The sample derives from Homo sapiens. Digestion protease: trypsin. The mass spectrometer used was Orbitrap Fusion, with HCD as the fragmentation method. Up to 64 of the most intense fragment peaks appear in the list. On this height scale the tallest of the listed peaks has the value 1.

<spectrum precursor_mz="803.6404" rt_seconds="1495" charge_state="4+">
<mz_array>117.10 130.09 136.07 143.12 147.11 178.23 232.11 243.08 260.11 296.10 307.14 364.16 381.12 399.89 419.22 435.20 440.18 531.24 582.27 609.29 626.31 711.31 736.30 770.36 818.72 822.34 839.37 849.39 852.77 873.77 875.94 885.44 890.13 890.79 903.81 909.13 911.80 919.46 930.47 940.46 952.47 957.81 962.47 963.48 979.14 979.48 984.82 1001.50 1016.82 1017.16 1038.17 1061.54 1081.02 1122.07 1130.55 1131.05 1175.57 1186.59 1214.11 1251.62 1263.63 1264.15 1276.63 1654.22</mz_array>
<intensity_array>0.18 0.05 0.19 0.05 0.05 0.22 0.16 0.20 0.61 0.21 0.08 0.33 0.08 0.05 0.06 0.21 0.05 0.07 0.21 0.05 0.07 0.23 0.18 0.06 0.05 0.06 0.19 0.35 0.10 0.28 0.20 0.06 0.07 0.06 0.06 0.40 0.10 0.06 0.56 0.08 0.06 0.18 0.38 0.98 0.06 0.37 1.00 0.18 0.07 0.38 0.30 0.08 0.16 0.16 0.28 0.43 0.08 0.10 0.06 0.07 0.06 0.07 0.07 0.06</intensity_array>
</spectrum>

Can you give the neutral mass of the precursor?
Subtract 1.00728 from the m/z and multiply the result by 4: 3210.532 Da.

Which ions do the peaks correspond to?
147.11 is y1+, 307.14 is y2+, 364.16 is y3+, 435.20 is y4+, 582.27 is y5+, 711.31 is y6+, 839.37 is y7+, 875.94 is y16++, 873.77 is y23+++, 930.47 is y25+++, 984.82 is y26+++, 1038.17 is y27+++, 260.11 is b2+, 1130.55 is b20++, 130.09 is y1-NH3+, 822.34 is y7-NH3+, 232.11 is a2+, 381.12 is int. C(cam)YG, 136.07 is imm Y, 1131.05 is b20++ iso1

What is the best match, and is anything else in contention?
VC(cam)YGLGM(ox)EHLREVRAVTSANIQEFAGC(cam)K
Estimated confidence: 98%
Runners-up: nothing close

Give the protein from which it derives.
Receptor tyrosine-protein kinase erbB-2 (ERBB2, P04626), residues 341 to 368.